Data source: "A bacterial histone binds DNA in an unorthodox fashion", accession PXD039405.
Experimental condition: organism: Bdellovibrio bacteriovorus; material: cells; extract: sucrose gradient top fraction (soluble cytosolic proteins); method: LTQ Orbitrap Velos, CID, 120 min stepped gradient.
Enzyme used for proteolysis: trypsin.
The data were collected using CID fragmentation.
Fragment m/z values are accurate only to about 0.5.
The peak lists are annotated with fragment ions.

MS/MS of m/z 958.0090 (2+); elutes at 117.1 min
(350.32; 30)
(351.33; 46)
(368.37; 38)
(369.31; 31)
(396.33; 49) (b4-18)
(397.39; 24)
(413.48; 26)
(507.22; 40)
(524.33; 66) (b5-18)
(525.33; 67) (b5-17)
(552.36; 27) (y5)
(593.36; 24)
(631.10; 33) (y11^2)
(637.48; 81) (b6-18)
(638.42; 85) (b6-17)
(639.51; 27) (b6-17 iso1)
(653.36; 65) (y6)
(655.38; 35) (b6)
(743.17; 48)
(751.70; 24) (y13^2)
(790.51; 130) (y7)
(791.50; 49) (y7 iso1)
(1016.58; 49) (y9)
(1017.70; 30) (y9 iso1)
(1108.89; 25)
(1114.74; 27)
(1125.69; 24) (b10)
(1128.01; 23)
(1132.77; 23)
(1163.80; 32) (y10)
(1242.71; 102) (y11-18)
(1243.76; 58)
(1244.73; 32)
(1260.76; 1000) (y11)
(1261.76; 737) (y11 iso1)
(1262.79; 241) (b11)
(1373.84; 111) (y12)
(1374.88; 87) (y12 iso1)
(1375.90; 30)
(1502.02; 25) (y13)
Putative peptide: ENGLQIPFIIHTGYGQK [99%]
PTMs: none
Error: +1.8 ppm
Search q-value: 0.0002
Observed mass: 1914.003 Da